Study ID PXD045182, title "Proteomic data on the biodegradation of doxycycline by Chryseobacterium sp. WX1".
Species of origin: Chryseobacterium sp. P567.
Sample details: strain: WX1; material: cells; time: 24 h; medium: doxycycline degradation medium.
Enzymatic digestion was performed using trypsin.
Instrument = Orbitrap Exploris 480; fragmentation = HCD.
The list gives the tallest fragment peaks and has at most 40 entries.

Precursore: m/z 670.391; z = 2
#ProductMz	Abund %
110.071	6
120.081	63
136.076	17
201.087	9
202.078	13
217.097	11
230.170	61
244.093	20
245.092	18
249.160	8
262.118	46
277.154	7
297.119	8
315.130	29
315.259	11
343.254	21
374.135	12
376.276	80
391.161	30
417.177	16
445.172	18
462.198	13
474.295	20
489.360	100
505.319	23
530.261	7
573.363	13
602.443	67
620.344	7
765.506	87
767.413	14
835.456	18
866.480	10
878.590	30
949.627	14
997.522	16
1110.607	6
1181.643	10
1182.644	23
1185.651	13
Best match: [TMT6plex]-LMVFDEK[TMT6plex] - very high
Mods: a TMT 6/10/11-plex tag on the N-terminus and a TMT 6/10/11-plex tag on K7 | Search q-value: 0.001 | Neutral mass: 1338.767 Da
Fragment annotation: Imm-F (120.081), cleaved tag (230.170), a1 (315.259), b1 (343.254), y1 (376.276), b2 (474.295), y2 (505.319), b3 (573.363), y3 (620.344), y4 (767.413), b5 (835.456), y5 (866.480), y6 (997.522)